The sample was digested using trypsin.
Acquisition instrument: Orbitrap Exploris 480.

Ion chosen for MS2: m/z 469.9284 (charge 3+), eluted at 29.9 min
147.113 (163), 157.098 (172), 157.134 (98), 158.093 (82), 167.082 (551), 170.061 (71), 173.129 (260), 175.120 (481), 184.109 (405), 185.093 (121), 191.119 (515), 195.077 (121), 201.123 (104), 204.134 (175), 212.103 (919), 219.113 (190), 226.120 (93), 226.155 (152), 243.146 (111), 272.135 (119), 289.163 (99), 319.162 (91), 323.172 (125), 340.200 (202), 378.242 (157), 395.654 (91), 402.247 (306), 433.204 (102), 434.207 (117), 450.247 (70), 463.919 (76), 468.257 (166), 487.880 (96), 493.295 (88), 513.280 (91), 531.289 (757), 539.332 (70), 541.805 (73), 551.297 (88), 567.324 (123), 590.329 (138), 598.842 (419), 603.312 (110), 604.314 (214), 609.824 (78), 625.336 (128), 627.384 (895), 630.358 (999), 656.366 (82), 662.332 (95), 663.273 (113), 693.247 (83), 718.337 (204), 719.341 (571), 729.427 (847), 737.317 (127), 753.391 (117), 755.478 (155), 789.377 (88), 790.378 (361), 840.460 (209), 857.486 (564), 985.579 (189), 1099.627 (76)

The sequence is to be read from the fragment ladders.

Converting the precursor at m/z 469.9284 (3+) to neutral mass gives 1406.763 Da.

y ladder as read from the C-terminus, with water plus a proton (19.018) as the base:
y1 175.120: +156.102 = R
y2 289.163: +114.043 = N
y3 402.247: +113.084 = L/I
y4 531.289: +129.042 = E
y5 630.358: +99.069 = V
y6 729.427: +99.069 = V
y7 857.486: +128.059 = Q
y8 985.579: +128.093 = K
y9 1099.627: +114.048 = N
End of the y ladder to MH+: 308.14 = residues left unassigned

We read the b series from the N-terminus, starting from a proton (1.007):
b2 212.103: +211.096 = a gap that may be N + P (this step gives no order)
b? 551.297: +339.194 = residues left unassigned

Between the cleavages of b 212.103 and y 1099.627, by the precursor mass: 97.05 = P

These singly charged ions give only part of the sequence: (211.096 Da)PNKQVVELNR. I and L are not distinguished.

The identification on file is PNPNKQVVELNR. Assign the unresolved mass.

PN accounts for the 211.096 gap (calc. 211.096).
The peptide's calculated mass is 1406.763 Da.

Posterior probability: 0.99
Ion assignments: y1-17 (158.093), y1 (175.120), a2 (184.109), b2-17 (195.077), b2 (212.103), internal NK (243.146), y2-17 (272.135), y2 (289.163), internal PNK (340.200), y3 (402.247), internal PNKQ (468.257), y8^2+ (493.295), y4-18 (513.280), y4 (531.289), y9-17^2+ (541.805), b5 (551.297), internal PNKQV (567.324), y10-17^2+ (590.329), y10^2+ (598.842), y5 (630.358), b6-17 (662.332), y6 (729.427), y7-17 (840.460), y7 (857.486), y8 (985.579), y9 (1099.627)